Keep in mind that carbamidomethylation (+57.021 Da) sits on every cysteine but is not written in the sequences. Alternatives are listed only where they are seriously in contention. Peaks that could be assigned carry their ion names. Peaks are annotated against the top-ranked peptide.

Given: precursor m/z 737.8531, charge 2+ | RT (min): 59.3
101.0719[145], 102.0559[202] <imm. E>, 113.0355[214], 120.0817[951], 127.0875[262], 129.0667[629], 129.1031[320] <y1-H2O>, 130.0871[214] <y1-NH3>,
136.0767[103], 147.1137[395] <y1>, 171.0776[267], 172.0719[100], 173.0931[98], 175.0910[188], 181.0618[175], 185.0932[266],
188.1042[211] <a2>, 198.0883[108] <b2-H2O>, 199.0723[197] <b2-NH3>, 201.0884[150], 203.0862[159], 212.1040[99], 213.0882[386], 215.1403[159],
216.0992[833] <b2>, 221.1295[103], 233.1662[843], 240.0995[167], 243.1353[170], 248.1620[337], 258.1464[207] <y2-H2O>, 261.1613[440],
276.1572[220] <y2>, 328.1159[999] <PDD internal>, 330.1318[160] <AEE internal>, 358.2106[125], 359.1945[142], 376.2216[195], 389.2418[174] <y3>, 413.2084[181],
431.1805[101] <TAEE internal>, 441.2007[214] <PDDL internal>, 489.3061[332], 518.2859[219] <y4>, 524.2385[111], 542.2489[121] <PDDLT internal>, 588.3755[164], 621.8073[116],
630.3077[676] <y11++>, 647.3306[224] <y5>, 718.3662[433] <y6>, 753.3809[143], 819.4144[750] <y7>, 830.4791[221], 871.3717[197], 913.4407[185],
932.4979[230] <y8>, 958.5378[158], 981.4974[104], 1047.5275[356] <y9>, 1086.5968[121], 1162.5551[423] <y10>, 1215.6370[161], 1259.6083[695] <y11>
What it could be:
1) TNPDDLTAEEIEK | 99%
Mods: none
Calculated monoisotopic mass: 1473.6835 Da
Mass error: +5.5 ppm
Explained intensity: 49%
Cleavages seen: 11 of 12
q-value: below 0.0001
Neutral mass: 1473.692 Da
Residues whose order the peaks leave open: T1-N2
Probably co-isolated: FLEQQNQVLQTK [z=2] - 248.16 y2, 261.16 b2, 376.22 y3, 489.31 y4, 588.38 y5, 830.48 y7, 958.54 y8, 1086.60 y9, 1215.64 y10

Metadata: Source species: Candida albicans. Proteins were cut into peptides with trypsin. Spectra from LTQ Orbitrap Elite, fragmentation method HCD.